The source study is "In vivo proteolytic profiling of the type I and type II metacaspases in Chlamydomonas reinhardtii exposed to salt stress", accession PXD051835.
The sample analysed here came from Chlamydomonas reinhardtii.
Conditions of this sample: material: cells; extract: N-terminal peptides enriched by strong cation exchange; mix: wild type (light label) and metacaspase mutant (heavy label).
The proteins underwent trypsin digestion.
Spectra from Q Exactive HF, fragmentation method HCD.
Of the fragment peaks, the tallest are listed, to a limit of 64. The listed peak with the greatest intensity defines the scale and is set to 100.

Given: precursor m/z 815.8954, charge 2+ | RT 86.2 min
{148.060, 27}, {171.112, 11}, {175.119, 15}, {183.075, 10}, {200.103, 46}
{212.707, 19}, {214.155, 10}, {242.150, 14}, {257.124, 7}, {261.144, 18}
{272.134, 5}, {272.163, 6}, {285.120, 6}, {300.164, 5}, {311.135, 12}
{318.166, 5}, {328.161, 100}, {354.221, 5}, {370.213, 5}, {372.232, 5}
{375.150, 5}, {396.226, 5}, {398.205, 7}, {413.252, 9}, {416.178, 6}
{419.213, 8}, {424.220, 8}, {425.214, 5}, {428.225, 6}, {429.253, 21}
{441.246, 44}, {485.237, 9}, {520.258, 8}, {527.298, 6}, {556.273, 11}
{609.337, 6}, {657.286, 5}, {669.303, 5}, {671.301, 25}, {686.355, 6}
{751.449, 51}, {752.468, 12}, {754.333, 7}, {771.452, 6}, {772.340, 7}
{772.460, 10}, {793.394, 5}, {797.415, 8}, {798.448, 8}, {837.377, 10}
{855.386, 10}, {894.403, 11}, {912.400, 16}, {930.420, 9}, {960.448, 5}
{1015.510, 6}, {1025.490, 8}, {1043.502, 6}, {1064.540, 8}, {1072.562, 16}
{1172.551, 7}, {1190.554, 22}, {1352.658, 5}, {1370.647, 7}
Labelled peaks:
148.060  y1+
261.144  y2+
318.166  y3+
419.213  y4+
520.258  y5+
1190.554  y13+
200.103  b2+
328.161  b3+
441.246  b4+
609.337  b6+
797.415  b8+
1370.647  b15+
1172.551  y13-H2O+
183.075  b2-NH3+
311.135  b3-NH3+
424.220  b4-NH3+
300.164  a3+
413.252  a4+
171.112  int GL
214.155  int QL-CO
242.150  int QL
257.124  int QQ
375.150  int DTTG
485.237  int PASTGA
Peptide matches:
1) AQQLPASTGAADTTGLE (99%)
PTMs: none; Formula: C67H111N19O28; Mass error: -5.1 ppm; Cleavages seen: 10 of 16; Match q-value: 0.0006; Protein's organism: Chlamydomonas reinhardtii; Precursor neutral mass: 1629.776 Da; Order taken from the database: A1-Q2, P5-A6, S7-T8, G9-D12